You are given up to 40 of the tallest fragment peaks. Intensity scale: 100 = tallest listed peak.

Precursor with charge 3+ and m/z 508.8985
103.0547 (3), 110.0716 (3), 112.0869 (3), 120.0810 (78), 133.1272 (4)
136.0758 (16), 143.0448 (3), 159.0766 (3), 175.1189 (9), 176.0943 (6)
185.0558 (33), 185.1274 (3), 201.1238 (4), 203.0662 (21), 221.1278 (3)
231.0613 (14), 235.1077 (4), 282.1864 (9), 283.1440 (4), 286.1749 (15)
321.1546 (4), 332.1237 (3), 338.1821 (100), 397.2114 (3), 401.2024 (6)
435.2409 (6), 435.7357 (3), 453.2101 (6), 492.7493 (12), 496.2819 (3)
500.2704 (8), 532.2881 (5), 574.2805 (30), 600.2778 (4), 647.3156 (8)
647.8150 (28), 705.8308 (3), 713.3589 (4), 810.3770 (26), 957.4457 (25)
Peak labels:
y1: 175.1189
y2: 338.1821
y3: 453.2101
y4: 600.2778
y5: 713.3589
y7^2: 492.7493
y8^2: 574.2805
y9^2: 647.8150
b2: 231.0613
y2-NH3: 321.1546
a2: 203.0662
int. DRLF: 532.2881
immonium R-NH3: 112.0869
immonium F: 120.0810
immonium Y: 136.0758
Proposed sequence: DDFYDRLFDYR, 99%
Modified residues: none
Formula: C70H93N17O22
Theoretical neutral mass: 1523.6681 Da
Share of listed intensity explained: 64%
Bonds covered: 8 of 10
Protein: RNA-binding protein Raly (RALY, Q9UKM9)
Residues: 121-131
Species: Homo sapiens
Neutral mass: 1523.674 Da
Order not shown by the fragments: D5-R6

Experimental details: Sample origin: Homo sapiens. Proteolysis: trypsin. Acquired with HCD fragmentation.